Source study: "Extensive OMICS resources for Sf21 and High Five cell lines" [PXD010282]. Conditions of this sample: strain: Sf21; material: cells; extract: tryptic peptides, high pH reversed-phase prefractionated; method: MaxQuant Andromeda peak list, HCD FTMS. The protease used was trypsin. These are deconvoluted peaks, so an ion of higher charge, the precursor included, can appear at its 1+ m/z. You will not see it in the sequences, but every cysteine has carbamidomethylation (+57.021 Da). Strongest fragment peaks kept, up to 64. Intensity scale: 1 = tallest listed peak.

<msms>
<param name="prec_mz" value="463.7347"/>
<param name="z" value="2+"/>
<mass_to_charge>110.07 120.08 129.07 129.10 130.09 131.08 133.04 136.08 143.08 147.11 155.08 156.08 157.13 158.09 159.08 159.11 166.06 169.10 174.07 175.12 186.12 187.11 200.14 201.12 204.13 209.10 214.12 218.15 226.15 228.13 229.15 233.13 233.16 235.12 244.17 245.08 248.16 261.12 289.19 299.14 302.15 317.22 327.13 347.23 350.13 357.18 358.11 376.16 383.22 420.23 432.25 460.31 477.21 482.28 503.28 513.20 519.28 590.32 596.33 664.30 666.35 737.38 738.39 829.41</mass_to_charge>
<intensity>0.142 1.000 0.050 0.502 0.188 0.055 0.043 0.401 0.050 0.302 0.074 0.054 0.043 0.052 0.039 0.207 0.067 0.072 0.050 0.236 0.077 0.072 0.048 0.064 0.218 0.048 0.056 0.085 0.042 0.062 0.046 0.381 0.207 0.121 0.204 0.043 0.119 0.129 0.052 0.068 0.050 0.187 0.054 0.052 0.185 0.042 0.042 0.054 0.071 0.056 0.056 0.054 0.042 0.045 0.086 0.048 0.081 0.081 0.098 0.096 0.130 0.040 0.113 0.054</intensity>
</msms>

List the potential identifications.
PYYADLGK
Estimated probability: 99%
Close rivals: none close

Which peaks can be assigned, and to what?
129.10 (y1-H2O); 130.09 (y1-NH3); 136.08 (immonium Y); 147.11 (y1); 186.12 (y2-H2O); 187.11 (y2-NH3); 204.13 (y2); 233.13 (a2); 261.12 (b2); 317.22 (y3); 350.13 (internal-YAD); 357.18 (internal-ADLG); 432.25 (y4); 477.21 (b4-H2O); 503.28 (y5); 513.20 (internal-YYAD); 666.35 (y6); 829.41 (y7)